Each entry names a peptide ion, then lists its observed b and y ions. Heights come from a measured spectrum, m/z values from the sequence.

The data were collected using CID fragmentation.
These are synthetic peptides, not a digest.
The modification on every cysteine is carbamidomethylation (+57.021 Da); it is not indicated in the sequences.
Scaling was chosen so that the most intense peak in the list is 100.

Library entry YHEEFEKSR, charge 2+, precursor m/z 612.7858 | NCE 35
262.151	4	y2
301.130	72	b2
390.246	18	y3
430.172	28	b3
462.725	2	y7++
482.214	3	b7++
519.289	14	y4
525.730	4	b8++
531.254	64	y8++
559.215	21	b4
666.357	26	y5
706.283	5	b5
795.400	39	y6
835.326	16	b6
924.442	100	y7
963.421	4	b7

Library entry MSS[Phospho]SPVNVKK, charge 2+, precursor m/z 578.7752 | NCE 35
219.080	12	b2
275.208	13	y2
342.724	4	y6++
374.276	10	y3
386.078	33	b3
469.739	26	y8++
473.110	4	b4
488.319	19	y4
505.722	8	b9++
513.255	15	y9++
570.163	31	b5
587.388	5	y5
669.231	4	b6
684.440	54	y6
771.472	100	y7
783.274	4	b7
882.343	5	b8
938.471	7	y8
1010.438	8	b9
1025.503	7	y9

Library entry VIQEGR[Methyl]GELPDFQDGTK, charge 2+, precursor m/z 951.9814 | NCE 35
305.182	18	y3
420.209	11	y4
470.261	5	b4
498.777	2	b9++
527.282	4	b5
547.304	1	b10++
548.267	8	y5
575.275	1	y10++
603.786	4	y11++
678.351	3	b12++
688.844	2	y12++
695.336	67	y6
697.399	9	b6
717.355	17	y13++
742.381	6	b13++
754.421	2	b7
781.876	3	y14++
799.894	3	b14++
810.363	9	y7
828.405	6	b15++
845.905	13	y15++
878.929	18	b16++
883.463	61	b8
902.447	9	y16++
907.416	88	y8
996.547	61	b9
1020.500	20	y9
1093.600	4	b10
1149.542	3	y10
1206.564	8	y11
1208.627	100	b11
1355.695	20	b12
1433.702	4	y13
1483.754	21	b13
1562.745	3	y14
1598.781	90	b14
1655.802	3	b15
1756.850	5	b16

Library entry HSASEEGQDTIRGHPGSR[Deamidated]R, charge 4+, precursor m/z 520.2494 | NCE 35
175.119	10	y1
225.098	10	b2
256.609	2	b5++
287.159	100	y5++
296.135	2	b3
321.130	4	b6++
349.641	3	b7++
355.688	3	y6++
379.879	11	y10+++
383.167	2	b4
384.199	1	y7++
418.222	3	y11+++
419.236	7	y3
460.908	5	y12+++
462.250	4	y8++
471.183	2	b9++
476.258	15	y4
479.915	25	y13+++
502.562	17	b14+++
553.921	5	b16+++
565.943	5	y15+++
569.315	9	y10++
573.310	25	y5
582.931	1	b17+++
594.954	16	y16+++
618.633	56	y17+++
626.829	36	y11++
641.253	18	b6
647.644	58	y18+++
656.300	2	b12++
684.811	8	b13++
690.858	6	y12++
698.274	4	b7
710.369	16	y6
719.369	14	y13++
753.340	52	b14++
783.890	7	y14++
826.333	2	b8
848.411	3	y15++
891.927	5	y16++
923.492	2	y8
941.360	3	b9

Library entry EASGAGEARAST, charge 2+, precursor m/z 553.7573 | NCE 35
201.087	4	b2
207.098	5	y2
278.135	2	y3
288.119	2	b3
345.140	2	b4
381.691	3	y8++
410.201	4	y9++
415.194	3	b9++
416.178	21	b5
434.236	19	y4
450.712	6	b10++
453.717	30	y10++
473.199	5	b6
489.236	2	y11++
494.228	59	b11++
505.273	51	y5
602.242	8	b7
634.315	16	y6
673.279	10	b8
691.337	100	y7
762.374	14	y8
819.396	14	y9
829.380	9	b9
900.417	14	b10
906.428	21	y10
987.449	4	b11

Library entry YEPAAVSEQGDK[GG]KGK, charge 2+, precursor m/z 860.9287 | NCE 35
293.113	1	b2
332.229	1	y3
532.240	3	b5
545.778	1	y9++
574.367	9	y4
631.309	8	b6
689.394	1	y5
714.876	100	y13++
746.416	4	y6
759.365	1	b13++
779.397	1	y14++
847.383	1	b8
874.474	2	y7
975.442	1	b9
1003.517	2	y8
1090.549	16	y9
1147.490	3	b11
1189.617	5	y10
1260.654	2	y11
1331.691	1	y12
1428.744	2	y13
1517.723	1	b13

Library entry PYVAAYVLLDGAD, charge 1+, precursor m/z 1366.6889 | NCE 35
431.229	5	b4
490.214	2	y5
502.266	8	b5
603.298	2	y6
665.329	32	b6
702.367	1	y7
764.398	40	b7
865.430	6	y8
877.482	59	b8
936.467	5	y9
990.566	73	b9
1007.504	11	y10
1105.593	69	b10
1106.573	6	y11
1162.614	38	b11
1233.651	100	b12
1269.636	1	y12

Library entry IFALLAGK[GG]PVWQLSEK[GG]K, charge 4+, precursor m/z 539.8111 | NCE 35
261.160	12	b2
303.166	4	y4++
332.197	8	b3
359.708	8	y5++
377.877	1	y8+++
389.251	5	y2
410.228	5	y9+++
423.738	2	y6++
445.281	12	b4
464.784	7	b8++
490.940	3	y10+++
509.947	12	y11+++
513.311	3	b9++
516.777	10	y7++
518.293	19	y3
558.365	15	b5
562.845	2	b10++
566.311	1	y8++
571.321	16	y13+++
605.325	39	y4
609.016	9	y14+++
614.838	38	y9++
629.402	12	b6
632.695	100	y15+++
655.885	4	b11++
670.711	1	b16+++
681.718	51	y16+++
686.424	3	b7
718.409	26	y5
719.914	17	b12++
735.907	5	y10++
764.418	31	y11++
776.456	2	b13++
799.936	10	y12++
846.468	2	y6
856.478	6	y13++
913.020	1	y14++
928.561	4	b8

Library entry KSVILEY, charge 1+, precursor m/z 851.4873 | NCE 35
311.124	3	y2
315.203	3	b3
424.208	4	y3
428.287	25	b4
537.292	3	y4
541.371	51	b5
636.360	2	y5
670.413	100	b6
723.392	1	y6

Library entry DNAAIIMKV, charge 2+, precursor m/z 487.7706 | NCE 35
230.077	34	b2
245.657	3	y4++
246.181	51	y2
301.114	34	b3
302.199	5	y5++
372.151	66	b4
373.236	100	y7++
377.222	39	y3
429.231	75	b8++
430.257	42	y8++
485.235	1	b5
490.306	3	y4
598.320	44	b6
603.390	64	y5
674.427	57	y6
729.360	75	b7
745.464	45	y7
857.455	66	b8
859.507	3	y8

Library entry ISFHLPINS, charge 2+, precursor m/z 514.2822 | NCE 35
201.123	4	b2
220.093	23	y2
243.129	2	b4++
333.177	2	y3
414.224	2	y7++
430.230	28	y4
457.740	3	y8++
461.761	100	b8++
485.251	9	b4
543.314	6	y5
598.335	32	b5
695.388	6	b6
808.472	60	b7
827.441	6	y7
914.473	4	y8
922.515	6	b8

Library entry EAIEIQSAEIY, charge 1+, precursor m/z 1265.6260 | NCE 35
556.298	2	b5
684.356	5	b6
710.336	2	y6
771.388	6	b7
823.420	3	y7
842.425	15	b8
952.462	2	y8
971.468	53	b9
1065.546	1	y9
1084.552	100	b10

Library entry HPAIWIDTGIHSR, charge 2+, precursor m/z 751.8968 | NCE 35
235.119	25	b2
670.363	50	y6
683.367	100	y12++
785.390	12	y7
833.430	19	b7
898.474	12	y8
1084.553	31	y9
1197.637	31	y10
1268.675	94	y11